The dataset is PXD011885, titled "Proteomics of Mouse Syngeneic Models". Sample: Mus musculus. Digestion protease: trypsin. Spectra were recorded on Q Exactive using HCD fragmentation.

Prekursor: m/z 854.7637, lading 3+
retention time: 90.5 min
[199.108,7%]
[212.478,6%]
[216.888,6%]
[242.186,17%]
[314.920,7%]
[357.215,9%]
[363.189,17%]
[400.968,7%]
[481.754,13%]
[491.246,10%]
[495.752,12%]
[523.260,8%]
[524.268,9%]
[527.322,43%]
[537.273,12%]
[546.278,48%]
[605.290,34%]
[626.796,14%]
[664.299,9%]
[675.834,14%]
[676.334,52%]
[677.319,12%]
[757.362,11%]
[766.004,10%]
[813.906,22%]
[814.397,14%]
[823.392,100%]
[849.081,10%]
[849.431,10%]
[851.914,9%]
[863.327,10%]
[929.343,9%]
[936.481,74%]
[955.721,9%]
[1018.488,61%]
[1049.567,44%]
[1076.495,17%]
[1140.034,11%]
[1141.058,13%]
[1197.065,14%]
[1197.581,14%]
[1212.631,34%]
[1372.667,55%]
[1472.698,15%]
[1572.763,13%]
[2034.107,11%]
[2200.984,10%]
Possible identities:
* AVLKDPNDHTVC[Carbamidomethyl]YLLFANQSEK (very high)
Mass error: +4.2 ppm
Matched intensity: 73%
Cleavages seen: 13 of 21
Protein match: NADH-cytochrome b5 reductase 3 (Cyb5r3, Q9DCN2)
Organism: Mus musculus
Order taken from the database: A1-L3, K4-D5, P6-H9, S20-K22
Labelled peaks:
int(LK)	242.186
int(LKD)	357.215
y(3)	363.189
y(4)	491.246
b(9)²⁺	495.752
b(5)	527.322
b(10)-H2O²⁺	537.273
b(10)²⁺	546.278
y(5)	605.290
b(12)²⁺	675.834
y(6)	676.334
b(13)²⁺	757.362
b(14)²⁺	813.906
y(7)	823.392
prec-NH3³⁺	849.081
y(8)	936.481
y(17)²⁺	1018.488
y(9)	1049.567
y(19)²⁺	1140.034
y(10)	1212.631
y(11)	1372.667
y(13)	1572.763